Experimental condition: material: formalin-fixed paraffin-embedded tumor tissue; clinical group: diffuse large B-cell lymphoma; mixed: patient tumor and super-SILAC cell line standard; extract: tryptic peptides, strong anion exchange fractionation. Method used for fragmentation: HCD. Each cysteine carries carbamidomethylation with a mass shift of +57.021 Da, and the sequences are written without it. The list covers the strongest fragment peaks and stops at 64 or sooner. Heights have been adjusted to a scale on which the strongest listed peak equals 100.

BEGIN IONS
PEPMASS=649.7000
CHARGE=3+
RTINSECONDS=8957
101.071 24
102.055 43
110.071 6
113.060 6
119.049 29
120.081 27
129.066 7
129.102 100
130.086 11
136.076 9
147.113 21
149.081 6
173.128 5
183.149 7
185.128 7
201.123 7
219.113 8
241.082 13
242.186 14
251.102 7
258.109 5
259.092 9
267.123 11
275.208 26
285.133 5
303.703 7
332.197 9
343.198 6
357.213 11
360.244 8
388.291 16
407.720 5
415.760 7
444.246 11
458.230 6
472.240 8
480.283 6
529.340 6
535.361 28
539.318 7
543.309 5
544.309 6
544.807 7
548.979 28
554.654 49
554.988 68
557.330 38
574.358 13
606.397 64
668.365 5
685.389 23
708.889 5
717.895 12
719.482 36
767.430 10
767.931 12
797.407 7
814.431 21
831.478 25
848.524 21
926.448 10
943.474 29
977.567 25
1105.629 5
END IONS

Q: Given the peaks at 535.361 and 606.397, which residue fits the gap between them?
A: Observed 71.036, residue mass 71.037, matched to alanine (A).

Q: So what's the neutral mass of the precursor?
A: It comes to 1946.078 Da, via (m/z − 1.00728) × 3.

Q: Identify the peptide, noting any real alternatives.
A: ERKVESLQEEIAFLKK (near certain)

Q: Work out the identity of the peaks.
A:
  101.071 immonium Q
  102.055 a1
  120.081 immonium F
  129.102 y1-H2O
  130.086 y1-NH3
  147.113 y1
  275.208 y2
  303.703 y5^2
  332.197 IAF internal
  357.213 KVE internal
  360.244 y6^2
  388.291 y3
  415.760 y7-H2O^2
  444.246 KVES internal
  480.283 y8-H2O^2
  535.361 y4
  544.309 y9-H2O^2
  544.807 y9-NH3^2
  554.654 y14^3
  554.988 y14^3 isotope
  606.397 y5
  708.889 y12-H2O^2
  717.895 y12^2
  719.482 y6
  767.430 y13^2
  767.931 y13^2 isotope
  831.478 y14^2
  848.524 y7
  977.567 y8
  1105.629 y9